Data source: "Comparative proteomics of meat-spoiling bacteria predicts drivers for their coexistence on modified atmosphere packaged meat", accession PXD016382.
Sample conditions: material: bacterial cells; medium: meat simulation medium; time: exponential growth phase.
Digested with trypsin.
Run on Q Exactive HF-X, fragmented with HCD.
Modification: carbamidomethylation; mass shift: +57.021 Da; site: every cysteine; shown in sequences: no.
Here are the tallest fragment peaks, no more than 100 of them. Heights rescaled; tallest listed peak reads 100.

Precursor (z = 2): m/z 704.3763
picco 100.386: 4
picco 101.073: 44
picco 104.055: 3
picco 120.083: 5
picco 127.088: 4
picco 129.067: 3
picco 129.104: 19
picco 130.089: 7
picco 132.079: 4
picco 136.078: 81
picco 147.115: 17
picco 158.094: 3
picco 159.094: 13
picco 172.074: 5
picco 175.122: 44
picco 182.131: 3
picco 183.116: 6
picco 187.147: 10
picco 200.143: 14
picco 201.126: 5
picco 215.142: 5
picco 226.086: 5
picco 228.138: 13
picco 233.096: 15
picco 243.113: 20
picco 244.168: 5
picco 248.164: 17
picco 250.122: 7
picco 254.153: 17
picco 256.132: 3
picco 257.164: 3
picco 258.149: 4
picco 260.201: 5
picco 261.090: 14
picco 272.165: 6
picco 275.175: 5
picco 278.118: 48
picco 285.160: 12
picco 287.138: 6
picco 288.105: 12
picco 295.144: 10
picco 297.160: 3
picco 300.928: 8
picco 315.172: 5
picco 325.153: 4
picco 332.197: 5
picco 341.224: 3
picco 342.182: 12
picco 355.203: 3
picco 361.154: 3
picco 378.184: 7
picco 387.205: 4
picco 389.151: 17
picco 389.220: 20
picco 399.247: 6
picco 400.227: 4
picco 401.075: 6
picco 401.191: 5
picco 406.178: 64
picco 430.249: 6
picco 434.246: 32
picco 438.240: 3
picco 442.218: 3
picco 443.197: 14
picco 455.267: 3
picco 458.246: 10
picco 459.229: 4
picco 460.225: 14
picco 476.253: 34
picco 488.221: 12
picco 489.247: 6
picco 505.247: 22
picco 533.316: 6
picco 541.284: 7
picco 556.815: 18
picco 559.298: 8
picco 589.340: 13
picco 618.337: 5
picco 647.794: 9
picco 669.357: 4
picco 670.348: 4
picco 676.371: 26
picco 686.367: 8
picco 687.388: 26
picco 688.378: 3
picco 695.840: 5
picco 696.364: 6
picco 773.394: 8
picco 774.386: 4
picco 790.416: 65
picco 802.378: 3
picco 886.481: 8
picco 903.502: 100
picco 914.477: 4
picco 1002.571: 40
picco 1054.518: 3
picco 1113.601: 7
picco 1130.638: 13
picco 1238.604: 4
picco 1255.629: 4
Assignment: YNQVINSLSGGQK, probability 99%
PTMs: none
Precursor mass error: +16.1 ppm
Explained intensity: 65%
Cleavages seen: 11 of 12
From protein: ABC transporter ATP-binding protein (CNY62_02695, A0A1D2L7Y9)
Order not shown by the fragments: Y1-N2
Marked peaks:
147.115,y1
275.175,y2
332.197,y3
389.220,y4
476.253,y5
589.340,y6
676.371,y7
790.416,y8
903.502,y9
1002.571,y10
1130.638,y11
278.118,b2
406.178,b3
505.247,b4
618.337,b5
129.104,y1-H2O
130.089,y1-NH3
257.164,y2-H2O
258.149,y2-NH3
315.172,y3-NH3
458.246,y5-H2O
459.229,y5-NH3
773.394,y8-NH3
886.481,y9-NH3
1113.601,y11-NH3
556.815,y11-H2O^2
261.090,b2-NH3
389.151,b3-NH3
488.221,b4-NH3
802.378,b7-NH3
914.477,b8-H2O
250.122,a2
378.184,a3
183.116,SL-H2O internal
200.143,QV-CO internal
201.126,SL internal
228.138,QV internal
243.113,NQ internal
341.224,QVI internal
342.182,NQV internal
455.267,NQVI internal
101.073,immonium Q
136.078,immonium Y